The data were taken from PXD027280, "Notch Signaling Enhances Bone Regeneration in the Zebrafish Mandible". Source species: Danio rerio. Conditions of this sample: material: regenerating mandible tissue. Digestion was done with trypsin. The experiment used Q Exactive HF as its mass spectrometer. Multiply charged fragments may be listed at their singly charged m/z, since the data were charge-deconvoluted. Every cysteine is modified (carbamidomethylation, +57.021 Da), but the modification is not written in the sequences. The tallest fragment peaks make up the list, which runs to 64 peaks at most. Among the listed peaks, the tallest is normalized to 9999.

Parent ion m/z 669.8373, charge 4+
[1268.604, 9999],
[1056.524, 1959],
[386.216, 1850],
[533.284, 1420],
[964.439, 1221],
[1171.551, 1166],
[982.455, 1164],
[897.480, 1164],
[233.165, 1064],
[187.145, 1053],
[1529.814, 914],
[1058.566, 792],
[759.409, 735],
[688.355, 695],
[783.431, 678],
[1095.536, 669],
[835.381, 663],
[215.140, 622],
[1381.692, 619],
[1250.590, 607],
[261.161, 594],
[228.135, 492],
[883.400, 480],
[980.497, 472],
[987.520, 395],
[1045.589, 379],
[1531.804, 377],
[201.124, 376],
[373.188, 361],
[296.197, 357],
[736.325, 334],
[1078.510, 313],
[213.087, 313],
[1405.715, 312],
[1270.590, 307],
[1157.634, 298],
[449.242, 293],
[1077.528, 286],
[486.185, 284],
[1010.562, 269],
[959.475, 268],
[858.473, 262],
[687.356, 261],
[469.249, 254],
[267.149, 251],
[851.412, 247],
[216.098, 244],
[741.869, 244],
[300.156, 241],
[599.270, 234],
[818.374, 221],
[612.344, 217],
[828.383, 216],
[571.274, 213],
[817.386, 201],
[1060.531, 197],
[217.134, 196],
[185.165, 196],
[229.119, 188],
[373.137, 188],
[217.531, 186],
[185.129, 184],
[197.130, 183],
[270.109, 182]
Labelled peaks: 386.22: y3+ +PNR, 533.28: y4+ +F, 267.15: y4++, 783.43: y6+ +IH, 1056.52: y9+ +GSE, 1171.55: y10+ +D, 1268.60: y11+ +P, 1381.69: y12+ +L, 741.87: y13++ +T, 215.14: b2+ +IT, 835.38: b7+, 982.46: b8+ +F, 1095.54: b9+ +L, 1250.59: y11-H2O+, 197.13: b2-H2O+, 964.44: b8-H2O+, 1077.53: b9-H2O+, 1078.51: b9-NH3+, 187.15: a2+, 201.12: internal-VT, 213.09: internal-PD, 216.10: internal-TN, 233.17: internal-FL-CO, 261.16: internal-FL, 270.11: internal-PDG, 373.14: internal-NEE, 486.19: internal-PDGSE, 599.27: internal-PDGSEI
Ranking:
#1 ITFTNEEFLVTLPDGSEIHFPNR - 0.99
Modified residues: none | Formula: C122H182N30O38 | Error: -1.1 ppm | Intensity explained: 68% | Bonds covered: 12 of 22 | Protein: Galectin (lgals2a, Q6TGN5) | Protein's organism: Danio rerio | Neutral mass: 2675.320 Da